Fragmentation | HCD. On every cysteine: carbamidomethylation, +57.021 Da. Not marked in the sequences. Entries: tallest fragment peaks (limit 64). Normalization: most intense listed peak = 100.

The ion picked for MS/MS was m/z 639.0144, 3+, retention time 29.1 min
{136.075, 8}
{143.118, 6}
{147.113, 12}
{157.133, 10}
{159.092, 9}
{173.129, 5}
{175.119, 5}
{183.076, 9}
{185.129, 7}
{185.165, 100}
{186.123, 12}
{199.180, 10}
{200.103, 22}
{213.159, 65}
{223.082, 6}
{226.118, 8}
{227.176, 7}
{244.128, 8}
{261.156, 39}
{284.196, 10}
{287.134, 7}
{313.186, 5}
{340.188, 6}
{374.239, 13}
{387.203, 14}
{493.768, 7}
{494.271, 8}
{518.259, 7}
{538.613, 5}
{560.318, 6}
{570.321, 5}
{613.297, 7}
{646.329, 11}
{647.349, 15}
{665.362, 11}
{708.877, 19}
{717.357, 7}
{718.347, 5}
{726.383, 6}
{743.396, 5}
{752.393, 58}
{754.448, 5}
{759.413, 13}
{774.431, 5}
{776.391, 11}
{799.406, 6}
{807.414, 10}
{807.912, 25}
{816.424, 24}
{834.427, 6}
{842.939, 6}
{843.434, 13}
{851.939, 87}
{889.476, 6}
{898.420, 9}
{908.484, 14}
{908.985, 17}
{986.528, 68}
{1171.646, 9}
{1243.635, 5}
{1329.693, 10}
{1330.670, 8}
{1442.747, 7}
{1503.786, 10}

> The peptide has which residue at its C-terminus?
Lysine (K)

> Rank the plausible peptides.
VLAQSSGTGKPLESWINK [very high]

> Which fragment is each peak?
185.17 a2+
851.94 y16++
986.53 y8+
213.16 b2+
752.39 y14++
261.16 y2+
807.91 y15-NH3++
816.42 y15++
200.10 int. AQ
708.88 y13++
908.99 y17++ 13C
647.35 y5+
387.20 int. SWI
908.48 y17++
374.24 y3+
843.43 y16-NH3++
186.12 int. GK
147.11 y1+
665.36 y12++
776.39 y6+
807.41 y15-H2O++
284.20 b3+
157.13 int. LA-CO
1503.79 y14+
1171.65 y10+
159.09 immonium W
494.27 y8++ 13C
244.13 y2-NH3+
185.13 int. LA
287.13 int. AQS
493.77 y8++
613.30 int. PLESW
889.48 y7+
340.19 int. PLE
726.38 b8-H2O+
560.32 y4+
842.94 y16-H2O++
570.32 b12++
313.19 int. LAQ

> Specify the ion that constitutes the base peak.
That peak, m/z 185.165, is a2+: the first 2 residues (VL), charge 1+, minus CO.

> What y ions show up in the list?
y1, y2, y3, y4, y5, y6, y7, y8, y10, y12, y13, y14, y15, y16 and y17.

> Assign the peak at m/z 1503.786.
Peak m/z 1503.786 -> y14+: the last 14 residues (SSGTGKPLESWINK), charge 1+.